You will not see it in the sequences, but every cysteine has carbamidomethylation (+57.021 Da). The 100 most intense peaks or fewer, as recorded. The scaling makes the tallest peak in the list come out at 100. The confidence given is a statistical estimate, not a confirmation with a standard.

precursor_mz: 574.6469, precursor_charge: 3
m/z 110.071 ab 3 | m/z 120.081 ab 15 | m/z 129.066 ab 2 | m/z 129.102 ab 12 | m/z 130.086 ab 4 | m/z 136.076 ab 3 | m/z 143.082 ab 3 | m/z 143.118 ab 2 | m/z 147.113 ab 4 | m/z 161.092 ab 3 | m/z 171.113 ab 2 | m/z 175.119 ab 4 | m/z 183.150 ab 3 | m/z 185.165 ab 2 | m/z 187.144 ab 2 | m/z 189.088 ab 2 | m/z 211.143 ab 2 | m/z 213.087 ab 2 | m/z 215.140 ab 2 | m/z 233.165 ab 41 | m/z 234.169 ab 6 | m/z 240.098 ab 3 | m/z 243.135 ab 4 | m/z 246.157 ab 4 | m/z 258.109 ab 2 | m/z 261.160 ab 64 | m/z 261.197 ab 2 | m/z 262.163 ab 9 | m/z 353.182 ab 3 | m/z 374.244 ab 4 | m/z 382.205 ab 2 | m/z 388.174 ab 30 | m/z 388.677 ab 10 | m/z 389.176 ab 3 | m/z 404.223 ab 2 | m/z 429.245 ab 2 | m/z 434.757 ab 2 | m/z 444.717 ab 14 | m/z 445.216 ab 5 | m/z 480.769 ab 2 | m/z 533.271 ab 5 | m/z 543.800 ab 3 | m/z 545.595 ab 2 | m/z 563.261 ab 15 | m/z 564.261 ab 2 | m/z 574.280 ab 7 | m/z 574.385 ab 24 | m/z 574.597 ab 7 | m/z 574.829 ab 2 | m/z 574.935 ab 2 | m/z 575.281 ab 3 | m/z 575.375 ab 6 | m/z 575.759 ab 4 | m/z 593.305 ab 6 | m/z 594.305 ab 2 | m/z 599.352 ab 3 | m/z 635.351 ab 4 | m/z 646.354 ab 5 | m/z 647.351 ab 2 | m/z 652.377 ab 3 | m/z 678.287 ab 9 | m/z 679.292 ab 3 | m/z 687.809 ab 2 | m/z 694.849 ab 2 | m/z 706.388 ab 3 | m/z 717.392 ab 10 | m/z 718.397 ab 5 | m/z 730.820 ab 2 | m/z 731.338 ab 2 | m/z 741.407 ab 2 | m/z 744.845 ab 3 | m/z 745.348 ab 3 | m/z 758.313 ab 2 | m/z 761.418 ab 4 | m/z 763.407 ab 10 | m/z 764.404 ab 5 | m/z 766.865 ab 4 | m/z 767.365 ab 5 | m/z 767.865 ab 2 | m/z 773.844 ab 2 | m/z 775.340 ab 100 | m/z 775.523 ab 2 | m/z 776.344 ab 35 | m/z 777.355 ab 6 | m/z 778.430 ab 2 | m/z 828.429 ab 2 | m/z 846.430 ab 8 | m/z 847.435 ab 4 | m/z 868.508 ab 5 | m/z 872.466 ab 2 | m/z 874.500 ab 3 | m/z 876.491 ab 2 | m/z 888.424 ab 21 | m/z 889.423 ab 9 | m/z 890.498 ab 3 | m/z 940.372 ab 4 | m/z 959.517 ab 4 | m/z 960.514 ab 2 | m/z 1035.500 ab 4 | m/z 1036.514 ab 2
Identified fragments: 110.071: H immonium | 175.119: y1 | 382.205: b7²⁺ | 404.223: y3 | 533.271: y4 | 635.351: b6 | 646.354: y5 | 647.351: y5 isotope | 717.392: y6 | 718.397: y6 isotope | 763.407: b7 | 764.404: b7 isotope | 828.429: y7-H2O | 846.430: y7 | 847.435: y7 isotope | 876.491: b8 | 959.517: y8 | 960.514: y8 isotope
Best hit: IHALEAQIEALEQTR
How sure: 0.90
Lower-ranked matches: -
Modified residues: none | Precursor error: +4.7 ppm | Backbone bonds with an ion: 8 of 14 | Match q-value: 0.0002 | Source protein: Golgin subfamily A member 1 (Golga1, Q9CW79) | Residues: 412-426 | Taxon: Mus musculus | Observed mass: 1720.919 Da
Probable co-eluting peptide: LFLPDGMEAR (2+), giving 246.157: y2 | 261.160: b2 | 374.244: b3 | 563.261: y5 | 678.287: y6 | 775.340: y7 | 888.424: y8 | 1035.500: y9

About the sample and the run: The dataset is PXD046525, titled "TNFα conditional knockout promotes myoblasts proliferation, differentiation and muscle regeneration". Material from Mus musculus was analysed. Experimental condition: material: primary myoblasts; genotype: floxed control (Tnf flox); time: 2 days differentiation; extract: cytoplasmic protein fraction. The peptides result from digestion with trypsin. The instrument was Orbitrap Exploris 480, and the fragmentation method was HCD.